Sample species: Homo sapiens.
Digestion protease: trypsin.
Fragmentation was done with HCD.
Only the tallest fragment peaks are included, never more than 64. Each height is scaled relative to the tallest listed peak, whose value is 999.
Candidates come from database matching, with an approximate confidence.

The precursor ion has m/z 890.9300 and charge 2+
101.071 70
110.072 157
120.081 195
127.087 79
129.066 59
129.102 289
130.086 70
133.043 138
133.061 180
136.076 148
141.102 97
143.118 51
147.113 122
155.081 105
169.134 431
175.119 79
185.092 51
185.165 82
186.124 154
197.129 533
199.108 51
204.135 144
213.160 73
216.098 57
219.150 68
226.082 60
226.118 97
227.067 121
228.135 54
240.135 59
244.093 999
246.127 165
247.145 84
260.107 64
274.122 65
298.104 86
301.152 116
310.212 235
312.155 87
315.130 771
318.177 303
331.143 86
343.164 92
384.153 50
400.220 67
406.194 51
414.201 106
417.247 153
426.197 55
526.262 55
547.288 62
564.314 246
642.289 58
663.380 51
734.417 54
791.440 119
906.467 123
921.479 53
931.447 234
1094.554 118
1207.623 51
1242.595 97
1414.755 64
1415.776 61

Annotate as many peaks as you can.
147.113 is y1 +K, 204.135 is y2 +G, 318.177 is y3 +N, 417.247 is y4 +V, 564.314 is y5 +F, 663.380 is y6 +V, 734.417 is y7 +A, 791.440 is y8 +G, 906.467 is y9 +N[+0.9840], 1094.554 is y11 +ST, 1207.623 is y12 +I, 244.093 is b2 +DQ, 315.130 is b3 +A, 414.201 is b4 +V, 129.102 is y1-H2O, 130.086 is y1-NH3, 186.124 is y2-H2O, 301.152 is y3-NH3, 400.220 is y4-NH3, 547.288 is y5-NH3, 226.082 is b2-H2O, 227.067 is b2-NH3, 298.104 is b3-NH3, 216.098 is a2, 129.066 is internal GA, 219.150 is internal VF-CO, 228.135 is internal GAV, 246.127 is internal C[+57.0215]I-CO, 247.145 is internal VF, 260.107 is internal VC[+57.0215], 274.122 is internal C[+57.0215]I, 331.143 is internal AVC[+57.0215], 343.164 is internal N[+0.9840]GAV, 101.071 is Q immonium, 120.081 is F immonium, 133.043 is C(cam) immonium

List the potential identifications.
* DQAVC[+57.0215]ISTN[+0.9840]GAVFVNGK: high

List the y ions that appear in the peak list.
y1, y2, y3, y4, y5, y6, y7, y8, y9, y11 and y12.

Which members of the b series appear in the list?
b2, b3 and b4.